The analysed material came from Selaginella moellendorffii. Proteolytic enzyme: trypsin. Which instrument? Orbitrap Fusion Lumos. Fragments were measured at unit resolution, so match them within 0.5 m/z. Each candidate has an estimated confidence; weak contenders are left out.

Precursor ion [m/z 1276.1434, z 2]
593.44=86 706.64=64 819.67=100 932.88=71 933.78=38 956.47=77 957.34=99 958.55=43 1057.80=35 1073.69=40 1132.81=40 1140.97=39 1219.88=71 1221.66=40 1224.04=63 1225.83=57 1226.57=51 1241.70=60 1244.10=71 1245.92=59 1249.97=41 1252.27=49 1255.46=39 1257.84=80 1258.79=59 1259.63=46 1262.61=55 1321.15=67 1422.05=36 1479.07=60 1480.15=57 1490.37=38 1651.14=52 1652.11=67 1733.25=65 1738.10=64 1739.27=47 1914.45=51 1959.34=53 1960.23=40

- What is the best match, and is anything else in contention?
  TAVAQDDISGDGTTSTVILIGELM(+15.99)K
Chance of being right: 99%

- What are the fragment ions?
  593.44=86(y5) 706.64=64(y6) 819.67=100(y7) 932.88=71(y8) 933.78=38(y8 M+1) 956.47=77(?) 957.34=99(?) 958.55=43(?) 1057.80=35(?) 1073.69=40(b11) 1132.81=40(y10) 1140.97=39(y22++) 1219.88=71(y11) 1221.66=40(?) 1224.04=63(?) 1225.83=57(y24++) 1226.57=51(?) 1241.70=60(?) 1244.10=71(?) 1245.92=59(?) 1249.97=41(?) 1252.27=49(?) 1255.46=39(?) 1257.84=80(?) 1258.79=59(?) 1259.63=46(?) 1262.61=55(?) 1321.15=67(y12) 1422.05=36(y13) 1479.07=60(y14) 1480.15=57(y14 M+1) 1490.37=38(?) 1651.14=52(y16) 1652.11=67(?) 1733.25=65(b18) 1738.10=64(y17) 1739.27=47(y17 M+1) 1914.45=51(?) 1959.34=53(b20) 1960.23=40(b20 M+1)

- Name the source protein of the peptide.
  T-complex protein 1, zeta subunit (SELMODRAFT_161138, D8T584), residues 79 to 103; number of other genes with the same peptide: 1.

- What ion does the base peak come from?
  That peak, m/z 819.67, is y7: the last 7 residues (LIGELMK), charge 1+.

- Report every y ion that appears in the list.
  y5, y6, y7, y8, y10, y11, y12, y13, y14, y16, y17, y22 and y24.